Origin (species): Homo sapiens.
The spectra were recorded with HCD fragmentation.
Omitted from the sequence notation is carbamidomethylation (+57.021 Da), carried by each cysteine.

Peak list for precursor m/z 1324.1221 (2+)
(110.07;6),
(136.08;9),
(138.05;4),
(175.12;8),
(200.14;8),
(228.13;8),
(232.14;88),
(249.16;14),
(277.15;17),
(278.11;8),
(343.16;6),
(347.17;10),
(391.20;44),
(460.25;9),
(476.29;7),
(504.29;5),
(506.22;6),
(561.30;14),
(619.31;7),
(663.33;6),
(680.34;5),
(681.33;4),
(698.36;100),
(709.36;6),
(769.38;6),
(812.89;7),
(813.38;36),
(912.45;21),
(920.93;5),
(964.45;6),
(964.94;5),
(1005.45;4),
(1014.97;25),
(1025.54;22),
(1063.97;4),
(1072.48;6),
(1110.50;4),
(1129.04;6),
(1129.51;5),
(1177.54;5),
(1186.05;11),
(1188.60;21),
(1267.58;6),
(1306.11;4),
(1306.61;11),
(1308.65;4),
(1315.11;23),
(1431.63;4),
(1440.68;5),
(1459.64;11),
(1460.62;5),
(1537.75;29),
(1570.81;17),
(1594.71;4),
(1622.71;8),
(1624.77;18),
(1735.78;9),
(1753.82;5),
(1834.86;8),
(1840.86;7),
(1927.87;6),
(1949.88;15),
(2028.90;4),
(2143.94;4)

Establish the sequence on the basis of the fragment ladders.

Taking the precursor at m/z 1324.1221 with its charge of 2+, we get a neutral mass of 2646.230 Da.

y ladder from the C-terminus, baseline water + proton = 19.018:
y1 175.12: +156.10 = R
y2 232.14: +57.02 = G
y3 347.17: +115.03 = D
y4 460.25: +113.08 = L/I
y5 561.30: +101.05 = T
y6 698.36: +137.06 = H
y7 813.38: +115.02 = D
y8 912.45: +99.07 = V
y9 1025.54: +113.09 = L/I
y10 1188.60: +163.06 = Y
y12 1440.68: +252.08 = possibly D + H (order not shown)
y13 1537.75: +97.07 = P
y14 1624.77: +87.02 = S
y15 1753.82: +129.05 = E
y16 1840.86: +87.04 = S
y17 1927.87: +87.01 = S
y18 2028.90: +101.03 = T
y19 2143.94: +115.04 = D
Remainder from the last y ion to MH+: 503.30 = a stretch of undetermined residues

The b ions, taken from the N-terminus, build up from a proton (1.007):
b2 277.15: +276.14 = possibly L/I + Y (order not shown)
b3 391.20: +114.05 = N
b4 504.29: +113.09 = L/I
b5 619.31: +115.02 = D
b? 1110.50: +491.19 = a stretch of undetermined residues
b? 1459.64: +349.14 = possibly W + Y (order not shown)
b? 1622.71: +163.07 = Y
b? 1735.78: +113.07 = L/I
b? 1834.86: +99.08 = V
b? 1949.88: +115.02 = D

Sequence with mass gaps: {276.14}NLDTSSESP{252.08}YLVDHTLDGR. L is written for L/I.

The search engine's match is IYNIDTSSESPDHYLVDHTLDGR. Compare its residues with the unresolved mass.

The gap of 276.14 is IY, calculated 276.147.
The gap of 252.08 is DH, calculated 252.086.
The whole peptide comes to 2646.220 Da, against 2646.230 measured.

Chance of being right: 99%
Matched peaks:
110.07 → immonium H
136.08 → immonium Y
175.12 → y1
200.14 → internal NI-CO
228.13 → internal NI
232.14 → y2
249.16 → a2
277.15 → b2
278.11 → internal YN
343.16 → internal NID
347.17 → y3
391.20 → b3
460.25 → y4
476.29 → a4
504.29 → b4
506.22 → internal YNID
561.30 → y5
619.31 → b5
663.33 → y11++
680.34 → y6-H2O
681.33 → y6-NH3
698.36 → y6
769.38 → y13++
812.89 → y14++
813.38 → y7
912.45 → y8
920.93 → y16++
964.45 → y17++
1005.45 → b9-H2O
1014.97 → y18++
1025.54 → y9
1063.97 → y19-NH3++
1072.48 → y19++
1110.50 → b10
1129.04 → y20++
1177.54 → y21-NH3++
1186.05 → y21++
1188.60 → y10
1267.58 → y22++
1308.65 → y11-NH3
1315.11 → p-H2O++
1431.63 → a13
1440.68 → y12
1459.64 → b13
1537.75 → y13
1594.71 → a14
1622.71 → b14
1624.77 → y14
1735.78 → b15
1753.82 → y15
1834.86 → b16
1840.86 → y16
1927.87 → y17
1949.88 → b17
2028.90 → y18
2143.94 → y19